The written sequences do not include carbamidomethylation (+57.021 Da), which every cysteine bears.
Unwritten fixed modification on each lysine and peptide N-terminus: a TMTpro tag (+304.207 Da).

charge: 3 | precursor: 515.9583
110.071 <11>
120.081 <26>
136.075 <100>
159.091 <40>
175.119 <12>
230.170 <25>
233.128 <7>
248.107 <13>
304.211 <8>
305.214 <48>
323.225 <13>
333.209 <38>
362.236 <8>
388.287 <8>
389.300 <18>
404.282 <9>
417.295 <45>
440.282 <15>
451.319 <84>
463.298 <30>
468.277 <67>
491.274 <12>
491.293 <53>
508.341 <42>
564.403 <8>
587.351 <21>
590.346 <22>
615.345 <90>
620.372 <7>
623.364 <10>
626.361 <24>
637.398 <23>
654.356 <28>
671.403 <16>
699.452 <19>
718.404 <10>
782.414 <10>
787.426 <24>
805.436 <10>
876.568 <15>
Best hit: YFPYYGK
ID confidence: 98%
Runners-up: none found
Mods: only the fixed ones
Elemental formula: C65[13C]14H110N10[15N]4O17
Mass error: +0.4 ppm
Matched intensity: 48%
Bond coverage: 5 of 6
Precursor neutral mass: 1544.853 Da
Peak assignments: Y immonium at 136.075, b2 at 615.345, y1 at 451.319, b1 at 468.277, cleaved tag at 305.214, y2 at 508.341, F immonium at 120.081, a2 at 587.351, y3 at 671.403, a1 at 440.282

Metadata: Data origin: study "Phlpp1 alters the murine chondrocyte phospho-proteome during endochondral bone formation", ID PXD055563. The sample was obtained from Mus musculus. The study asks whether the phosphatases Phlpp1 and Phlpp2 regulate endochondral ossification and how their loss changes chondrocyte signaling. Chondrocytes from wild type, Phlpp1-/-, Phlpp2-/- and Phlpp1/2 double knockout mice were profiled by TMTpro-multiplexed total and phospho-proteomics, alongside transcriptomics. Digestion enzyme: trypsin. Instrument used: Orbitrap Fusion Lumos.